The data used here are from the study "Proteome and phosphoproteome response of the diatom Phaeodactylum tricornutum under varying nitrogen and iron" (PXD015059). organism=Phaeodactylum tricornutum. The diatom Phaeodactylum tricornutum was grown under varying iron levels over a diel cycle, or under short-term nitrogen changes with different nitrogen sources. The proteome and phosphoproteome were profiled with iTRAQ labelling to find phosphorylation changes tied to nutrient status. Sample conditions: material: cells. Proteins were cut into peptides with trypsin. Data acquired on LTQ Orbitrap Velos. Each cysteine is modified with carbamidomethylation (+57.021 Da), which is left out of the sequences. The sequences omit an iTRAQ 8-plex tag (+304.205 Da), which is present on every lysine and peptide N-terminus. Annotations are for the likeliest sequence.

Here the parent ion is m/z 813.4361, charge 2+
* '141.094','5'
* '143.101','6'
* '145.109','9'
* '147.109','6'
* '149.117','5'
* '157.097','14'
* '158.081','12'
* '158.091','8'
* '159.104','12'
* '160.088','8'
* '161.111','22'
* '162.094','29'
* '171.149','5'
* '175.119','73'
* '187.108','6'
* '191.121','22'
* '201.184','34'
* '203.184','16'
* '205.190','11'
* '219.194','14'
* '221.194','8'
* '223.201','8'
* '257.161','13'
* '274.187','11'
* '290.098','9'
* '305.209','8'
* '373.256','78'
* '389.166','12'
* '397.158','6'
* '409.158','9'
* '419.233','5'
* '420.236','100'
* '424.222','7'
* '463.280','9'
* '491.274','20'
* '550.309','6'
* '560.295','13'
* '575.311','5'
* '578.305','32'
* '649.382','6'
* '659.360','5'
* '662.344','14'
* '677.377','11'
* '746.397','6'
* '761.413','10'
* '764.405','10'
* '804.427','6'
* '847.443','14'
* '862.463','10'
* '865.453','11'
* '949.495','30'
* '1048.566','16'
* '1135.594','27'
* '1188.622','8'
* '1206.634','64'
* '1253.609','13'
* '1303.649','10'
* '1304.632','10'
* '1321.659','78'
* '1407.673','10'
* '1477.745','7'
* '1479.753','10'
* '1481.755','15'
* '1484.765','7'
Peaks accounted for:
y1 +R 175.12
y2 +V 274.19
y3 +V 373.26
y5 +SD 575.31
y6 +S 662.34
y7 +V 761.41
y8 +T 862.46
y9 +S 949.50
y10 +V 1048.57
y11 +S 1135.59
y12 +A 1206.63
b1 +D 420.24
b2 +A 491.27
b3 +S 578.31
b4 +V 677.38
b5 +S 764.41
b6 +T 865.45
b10 1253.61
y1-NH3 158.09
y2-NH3 257.16
y12-H2O 1188.62
b3-H2O 560.30
b4-H2O 659.36
b5-H2O 746.40
b6-H2O 847.44
a2 463.28
a3 550.31
a4 649.38
precursor-H2O^2 804.43
internal-SV 187.11
internal-SSD 290.10
internal-VSSD 389.17
Assignment: DASVSTVSSDVVR (0.99)
PTMs: only the fixed ones
Molecular formula: C60[13C]7H116N19[15N]O26
Calculated monoisotopic mass: 1624.8575 Da
Share of listed intensity explained: 61%
Bonds covered: 11 of 12
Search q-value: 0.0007
Source protein: Uncharacterized protein (PTTT1_LOCUS41284, A0A8J9X5J3)
Protein positions: 325-337